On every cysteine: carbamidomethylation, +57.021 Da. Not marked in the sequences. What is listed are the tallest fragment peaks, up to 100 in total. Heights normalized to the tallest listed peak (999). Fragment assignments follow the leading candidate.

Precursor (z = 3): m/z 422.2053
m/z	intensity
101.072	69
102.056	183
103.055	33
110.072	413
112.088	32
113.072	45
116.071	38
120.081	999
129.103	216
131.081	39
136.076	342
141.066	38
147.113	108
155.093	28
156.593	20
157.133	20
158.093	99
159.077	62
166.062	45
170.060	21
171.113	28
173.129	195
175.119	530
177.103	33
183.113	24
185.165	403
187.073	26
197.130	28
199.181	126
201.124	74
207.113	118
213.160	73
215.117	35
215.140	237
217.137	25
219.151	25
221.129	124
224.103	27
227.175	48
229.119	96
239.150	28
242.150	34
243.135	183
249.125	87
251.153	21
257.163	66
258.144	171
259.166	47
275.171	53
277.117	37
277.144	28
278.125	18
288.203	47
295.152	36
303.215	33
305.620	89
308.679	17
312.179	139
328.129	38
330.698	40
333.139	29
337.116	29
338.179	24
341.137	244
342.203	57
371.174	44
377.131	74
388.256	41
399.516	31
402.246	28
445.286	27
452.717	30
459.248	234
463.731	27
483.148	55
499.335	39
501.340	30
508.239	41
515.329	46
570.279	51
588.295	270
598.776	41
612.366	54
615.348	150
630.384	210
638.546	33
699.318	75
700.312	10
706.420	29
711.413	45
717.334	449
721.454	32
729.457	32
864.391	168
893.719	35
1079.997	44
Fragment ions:
102.056 → Imm-E
110.072 → Imm-H
112.088 → Imm-R-NH3
120.081 → Imm-F
131.081 → int. GT-CO
141.066 → int. GT-H2O
156.593 → y2++
158.093 → y1-NH3
159.077 → int. GT
175.119 → y1
187.073 → int. EG
215.140 → a2
221.129 → int. TF-CO
243.135 → b2
249.125 → int. TF
277.117 → int. FE
295.152 → y2-NH3
312.179 → y2
459.248 → y3
570.279 → y4-H2O
588.295 → y4
699.318 → y5-H2O
700.312 → y5-NH3
717.334 → y5
Top hit: LEGTFEEFHR
How sure: 99%
Mass error: +4.5 ppm
Bonds covered: 6 of 9
Protein match: Nuclease SbcCD subunit D (sbcD, A0AAE6M5Y0)
Protein positions: 278-287
Observed mass: 1263.594 Da
Probable co-eluting peptide: LVELIQK [z=2] - y1 147.113, b2 213.160, y2 275.171, b3 342.203, y3 388.256, y4 501.340, y5 630.384, y6 729.457

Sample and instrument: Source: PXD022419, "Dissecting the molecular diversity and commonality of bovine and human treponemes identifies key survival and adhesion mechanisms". Recorded for this sample: material: cell pellet. The peptides result from digestion with trypsin. Data were collected on Q Exactive.